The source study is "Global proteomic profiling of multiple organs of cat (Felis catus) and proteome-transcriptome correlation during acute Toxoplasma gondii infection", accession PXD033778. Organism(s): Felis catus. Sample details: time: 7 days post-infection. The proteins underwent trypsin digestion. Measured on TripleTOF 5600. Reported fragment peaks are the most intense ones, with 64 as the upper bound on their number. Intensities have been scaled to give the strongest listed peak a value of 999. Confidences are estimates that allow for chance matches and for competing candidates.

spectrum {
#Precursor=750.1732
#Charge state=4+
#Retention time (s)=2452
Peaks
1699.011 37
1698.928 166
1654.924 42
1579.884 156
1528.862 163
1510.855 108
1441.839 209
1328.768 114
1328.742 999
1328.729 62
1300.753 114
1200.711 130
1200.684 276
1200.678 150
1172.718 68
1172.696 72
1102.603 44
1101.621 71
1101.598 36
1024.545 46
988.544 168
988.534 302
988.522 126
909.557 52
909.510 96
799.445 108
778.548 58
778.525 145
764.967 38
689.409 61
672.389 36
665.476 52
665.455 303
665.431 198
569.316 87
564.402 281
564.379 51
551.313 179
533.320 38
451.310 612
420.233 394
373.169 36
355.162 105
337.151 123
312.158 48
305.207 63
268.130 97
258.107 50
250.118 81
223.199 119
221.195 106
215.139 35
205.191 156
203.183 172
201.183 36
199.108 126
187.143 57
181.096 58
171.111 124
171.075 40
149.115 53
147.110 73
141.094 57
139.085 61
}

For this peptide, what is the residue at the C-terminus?
K (lysine).

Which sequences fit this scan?
- [iTRAQ8plex]-DIRPSDIVQISSTPTSSMLTIK[iTRAQ8plex], probability 99%

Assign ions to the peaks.
internal-TP-CO (171.111) | internal-TP-H2O (181.096) | internal-LT-CO (187.143) | internal-TP (199.108) | internal-LT (215.139) | internal-SSTP (373.169) | b1 (420.233) | y1 (451.310) | b2 (533.320) | b7++ (551.313) | y2 (564.402) | y3 (665.455) | b3-NH3 (672.389) | y4 (778.525) | b12-H2O++ (799.445) | y5 (909.557) | b6 (988.534) | b7 (1101.621) | a8 (1172.696) | b8 (1200.684) | a9 (1300.753) | b9 (1328.742) | b10 (1441.839) | b11-H2O (1510.855) | b11 (1528.862) | b13-H2O (1698.928)

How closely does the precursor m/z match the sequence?
From the calculated m/z, 750.1742, an error of -1.4 ppm follows.

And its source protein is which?
Titin (TTN, A0ABI8A553), residues 22562 to 22583.